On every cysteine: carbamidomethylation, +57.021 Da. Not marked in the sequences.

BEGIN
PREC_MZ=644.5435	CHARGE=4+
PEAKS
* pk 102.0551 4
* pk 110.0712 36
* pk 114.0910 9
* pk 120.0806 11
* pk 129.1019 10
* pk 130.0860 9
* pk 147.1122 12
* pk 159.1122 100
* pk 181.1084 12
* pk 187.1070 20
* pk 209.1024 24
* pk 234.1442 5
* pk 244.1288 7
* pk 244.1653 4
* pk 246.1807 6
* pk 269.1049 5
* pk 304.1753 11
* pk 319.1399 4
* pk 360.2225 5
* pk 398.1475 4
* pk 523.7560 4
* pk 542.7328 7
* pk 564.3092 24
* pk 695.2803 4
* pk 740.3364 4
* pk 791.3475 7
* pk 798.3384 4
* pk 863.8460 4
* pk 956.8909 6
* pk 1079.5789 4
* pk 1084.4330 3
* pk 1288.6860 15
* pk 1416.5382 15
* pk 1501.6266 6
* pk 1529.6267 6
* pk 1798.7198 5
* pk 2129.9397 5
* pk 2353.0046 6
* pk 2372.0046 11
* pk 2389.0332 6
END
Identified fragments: y(1) = 147.1122 | y(2) = 246.1807 | y(3) = 360.2225 | y(5) = 564.3092 | y(10) 2+ = 523.7560 | y(21) = 2389.0332 | b(2) = 187.1070 | b(12) = 1416.5382 | b(13) = 1529.6267 | b(16) = 1798.7198 | b(17) 2+ = 956.8909 | y(1)-H2O = 129.1019 | y(1)-NH3 = 130.0860 | y(21)-NH3 = 2372.0046 | a(2) = 159.1122 | a(13) = 1501.6266 | int. MH = 269.1049 | int. GFN = 319.1399 | int. EMH = 398.1475 | immonium E = 102.0551 | immonium H = 110.0712 | immonium F = 120.0806
Candidate peptides:
* SVEMHHETLEQGLPGDNVGFNVK, carrying a calcium ion in place of two protons (+37.947 Da) at an undetermined site	0.40

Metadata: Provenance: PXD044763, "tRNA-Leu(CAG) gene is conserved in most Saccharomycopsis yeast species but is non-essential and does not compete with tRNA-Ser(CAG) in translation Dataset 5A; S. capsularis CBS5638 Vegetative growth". Species sampled: Saccharomycopsis capsularis. Digest: trypsin. Analysis was carried out on Q Exactive. These are deconvoluted peaks, so an ion of higher charge, the precursor included, can appear at its 1+ m/z.